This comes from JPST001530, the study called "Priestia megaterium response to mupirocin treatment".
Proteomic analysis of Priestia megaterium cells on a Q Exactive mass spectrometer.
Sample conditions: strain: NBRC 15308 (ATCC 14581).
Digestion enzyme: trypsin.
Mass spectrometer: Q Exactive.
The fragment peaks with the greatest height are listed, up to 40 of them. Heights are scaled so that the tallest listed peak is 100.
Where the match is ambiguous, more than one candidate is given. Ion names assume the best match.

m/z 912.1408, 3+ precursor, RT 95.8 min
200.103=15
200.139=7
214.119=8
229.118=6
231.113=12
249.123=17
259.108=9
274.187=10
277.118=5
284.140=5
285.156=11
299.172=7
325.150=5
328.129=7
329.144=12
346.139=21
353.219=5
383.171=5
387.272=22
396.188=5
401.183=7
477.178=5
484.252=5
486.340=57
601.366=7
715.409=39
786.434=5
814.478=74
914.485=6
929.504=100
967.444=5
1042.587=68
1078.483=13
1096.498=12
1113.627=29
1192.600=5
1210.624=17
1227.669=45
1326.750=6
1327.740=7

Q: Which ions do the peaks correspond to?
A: y(8) (929.504); y(7) (814.478); y(9) (1042.587); y(4) (486.340); y(11) (1227.669); y(6) (715.409); y(10) (1113.627); y(3) (387.272); b(3)-H2O (346.139); a(2) (249.123); int(AQ) (200.103); b(10)-H2O (1078.483); int(DVN) (329.144); b(10) (1096.498); int(VNA) (285.156); y(2) (274.187); b(2)-H2O (259.108); int(VN) (214.119); y(5) (601.366); int(AQV) (299.172); int(VE) (229.118); b(2) (277.118); b(4)-H2O (477.178)

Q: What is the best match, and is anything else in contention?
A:
#1 EFSMGTSKVEIAQVNAIDVNDVLVR - almost certain